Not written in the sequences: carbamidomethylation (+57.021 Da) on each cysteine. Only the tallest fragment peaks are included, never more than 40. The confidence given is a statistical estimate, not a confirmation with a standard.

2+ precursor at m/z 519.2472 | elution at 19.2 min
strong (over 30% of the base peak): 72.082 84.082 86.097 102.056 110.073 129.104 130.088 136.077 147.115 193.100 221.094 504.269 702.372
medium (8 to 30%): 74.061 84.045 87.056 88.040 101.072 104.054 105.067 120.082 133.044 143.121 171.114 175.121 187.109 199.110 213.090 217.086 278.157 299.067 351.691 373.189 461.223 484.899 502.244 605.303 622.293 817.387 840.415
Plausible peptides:
1. GYDPTPTMR (near certain)
Theoretical neutral mass: 1036.4648 Da; Precursor error: +14.5 ppm; Matched intensity: 31%; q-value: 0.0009; Protein: Vacuolar protein sorting-associated protein 26A (VPS26A, O75436); Residues: 254-262; Taxon: Homo sapiens; Specificity: one end was not made by the enzyme
What each peak is:
* 175.12 = y1
* 504.27 = y4
* 605.30 = y5
* 702.37 = y6
* 351.69 = y6++
* 817.39 = y7
* 221.09 = b2
* 193.10 = a2
* 74.06 = imm(T)
* 88.04 = imm(D)
* 104.05 = imm(M)
* 136.08 = imm(Y)

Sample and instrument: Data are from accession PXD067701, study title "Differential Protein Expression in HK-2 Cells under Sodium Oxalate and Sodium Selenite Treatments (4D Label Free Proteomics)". Material from Homo sapiens was analysed. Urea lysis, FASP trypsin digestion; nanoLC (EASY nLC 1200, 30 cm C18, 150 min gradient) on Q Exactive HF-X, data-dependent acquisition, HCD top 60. Recorded for this sample: strain: HK-2; material: cells; treatment: sodium oxalate. The protease here was trypsin. Fragmentation | HCD.